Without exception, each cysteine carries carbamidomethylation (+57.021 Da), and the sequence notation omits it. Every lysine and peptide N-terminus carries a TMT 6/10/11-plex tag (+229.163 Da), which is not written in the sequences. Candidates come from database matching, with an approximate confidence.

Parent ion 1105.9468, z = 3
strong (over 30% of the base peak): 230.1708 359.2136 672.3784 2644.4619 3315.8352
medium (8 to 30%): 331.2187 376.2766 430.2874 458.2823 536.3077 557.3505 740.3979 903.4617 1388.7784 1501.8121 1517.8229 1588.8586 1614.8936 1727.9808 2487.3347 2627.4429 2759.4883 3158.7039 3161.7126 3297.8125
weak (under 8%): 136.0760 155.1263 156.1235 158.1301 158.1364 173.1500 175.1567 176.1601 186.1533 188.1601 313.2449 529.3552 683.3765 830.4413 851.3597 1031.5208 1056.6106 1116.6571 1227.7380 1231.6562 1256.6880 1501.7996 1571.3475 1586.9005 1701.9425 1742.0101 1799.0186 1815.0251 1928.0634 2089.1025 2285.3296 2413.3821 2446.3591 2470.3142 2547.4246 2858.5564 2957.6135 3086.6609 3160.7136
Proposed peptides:
#1 EVVDPTKCNLLAEKQYGFCK: almost certain, 99%
Formula: C137[13C]16H247N31[15N]4O41S2
Calculated monoisotopic mass: 3314.8178 Da
Bonds covered: 18 of 19
Observed mass: 3314.819 Da
Residues whose order the peaks leave open: C8-N9
Peaks accounted for: 136.0760 immonium Y | 230.1708 intact tag | 331.2187 a1 | 359.2136 b1 | 376.2766 y1 | 430.2874 a2 | 458.2823 b2 | 529.3552 a3 | 536.3077 y2 | 557.3505 b3 | 672.3784 b4 | 683.3765 y3 | 740.3979 y4 | 830.4413 internal-PTKCN | 903.4617 y5 | 1031.5208 y6 | 1227.7380 b7 | 1388.7784 y7 | 1501.8121 b9 | 1517.8229 y8 | 1586.9005 a10 | 1588.8586 y9 | 1614.8936 b10 | 1701.9425 y10 | 1727.9808 b11 | 1799.0186 b12 | 1815.0251 y11 | 1928.0634 b13 | 2089.1025 y13 | 2285.3296 b14 | 2413.3821 b15 | 2446.3591 y14 | 2547.4246 y15 | 2627.4429 y16-NH3 | 2644.4619 y16 | 2759.4883 y17 | 2858.5564 y18 | 2957.6135 y19 | 3315.8352 precursor

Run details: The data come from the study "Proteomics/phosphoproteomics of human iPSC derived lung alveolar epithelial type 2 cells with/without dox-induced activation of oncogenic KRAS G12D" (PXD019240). Species of origin: Homo sapiens. Sample conditions: strain: iPSC line with NKX2-1 GFP and SFTPC tdTomato reporters; material: iPSC-derived alveolar epithelial type 2 cells; genotype: doxycycline-inducible KRAS G12D in AAVS1; extract: whole proteome; tmt mix: doxycycline vs vehicle. Digested with trypsin. Which instrument? Q Exactive HF-X. The peak lists were processed by MaxQuant, which moves fragments of known charge to their 1+ m/z.